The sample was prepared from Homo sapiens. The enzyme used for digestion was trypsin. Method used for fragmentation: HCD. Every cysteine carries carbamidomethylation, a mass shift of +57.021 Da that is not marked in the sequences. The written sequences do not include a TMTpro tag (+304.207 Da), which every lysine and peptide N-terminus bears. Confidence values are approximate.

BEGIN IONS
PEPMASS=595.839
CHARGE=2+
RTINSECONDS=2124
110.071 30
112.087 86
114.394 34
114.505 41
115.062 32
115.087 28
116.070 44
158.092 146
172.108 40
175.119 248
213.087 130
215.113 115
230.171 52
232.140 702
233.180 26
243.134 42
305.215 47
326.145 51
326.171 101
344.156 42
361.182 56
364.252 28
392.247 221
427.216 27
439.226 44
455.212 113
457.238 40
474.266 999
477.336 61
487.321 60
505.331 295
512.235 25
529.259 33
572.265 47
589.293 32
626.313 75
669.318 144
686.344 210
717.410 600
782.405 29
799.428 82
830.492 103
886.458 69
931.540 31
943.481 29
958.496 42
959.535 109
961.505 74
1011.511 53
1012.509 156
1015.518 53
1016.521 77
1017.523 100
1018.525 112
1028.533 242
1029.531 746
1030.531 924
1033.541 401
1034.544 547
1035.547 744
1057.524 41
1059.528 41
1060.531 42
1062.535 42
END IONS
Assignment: VTPDLGER
Probability correct: 60%
Competing matches: VTPDLEGR - 35%
These differ by one swap of neighbours.
Annotated peaks under the best match:
474.266: y4
717.410: b4
505.331: b2
175.119: y1
686.344: y6
158.092: y1-NH3
669.318: y6-NH3
830.492: b5
326.171: int PDL
112.087: immonium R-NH3
477.336: a2
487.321: b2-H2O
361.182: y3
305.215: tag ion
572.265: y5-NH3
344.156: y3-NH3
457.238: y4-NH3
589.293: y5
427.216: int TPDL
512.235: int PDLGE